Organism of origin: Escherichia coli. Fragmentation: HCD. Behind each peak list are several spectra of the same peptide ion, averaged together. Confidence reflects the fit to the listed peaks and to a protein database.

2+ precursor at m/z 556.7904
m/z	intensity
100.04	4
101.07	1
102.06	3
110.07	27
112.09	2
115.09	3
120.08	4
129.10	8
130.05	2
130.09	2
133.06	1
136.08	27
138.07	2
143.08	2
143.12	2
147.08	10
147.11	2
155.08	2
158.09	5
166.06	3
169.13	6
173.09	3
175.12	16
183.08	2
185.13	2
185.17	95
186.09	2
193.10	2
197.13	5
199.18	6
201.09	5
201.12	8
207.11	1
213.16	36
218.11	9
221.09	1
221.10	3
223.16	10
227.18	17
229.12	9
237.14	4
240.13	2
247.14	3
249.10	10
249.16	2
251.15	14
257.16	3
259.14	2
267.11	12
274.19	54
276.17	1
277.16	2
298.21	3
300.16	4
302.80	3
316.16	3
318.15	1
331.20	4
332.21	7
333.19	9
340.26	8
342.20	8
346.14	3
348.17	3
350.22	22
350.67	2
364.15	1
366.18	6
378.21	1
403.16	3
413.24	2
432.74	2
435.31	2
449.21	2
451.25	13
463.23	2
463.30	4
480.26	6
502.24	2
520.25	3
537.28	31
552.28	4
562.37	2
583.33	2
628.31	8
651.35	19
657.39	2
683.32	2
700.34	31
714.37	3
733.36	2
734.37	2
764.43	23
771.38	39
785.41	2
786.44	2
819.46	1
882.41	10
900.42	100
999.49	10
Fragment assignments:
immonium E 102.06
immonium R-17 112.09
immonium F 120.08
immonium Y 136.08
y1-17 158.09
internal EA-28 173.09
y1 175.12
internal EA-18 183.08
a2 185.17
internal YG-28 193.10
internal EA 201.09
internal VE-28 201.12
b2 213.16
internal YG 221.09
internal VE 229.12
y2-17 259.14
y2 276.17
internal VEA 300.16
y3-17 316.16
y3 333.19
b3 342.20
internal EAY-18 346.14
y6^2+ 350.67
internal EAY 364.15
b4 413.24
y4-17 463.23
y4 480.26
y5-17 520.25
y5 537.28
y6-17 683.32
y6 700.34
y7 771.38
y8-18 882.41
y8 900.42
y9 999.49
Possible peptides: {"LVEAYGFGTR": "99%"}
Chemical formula: C51H77N13O15; Explained intensity: 55%; Bonds covered: 9 of 9; Residues the ladder does not order: none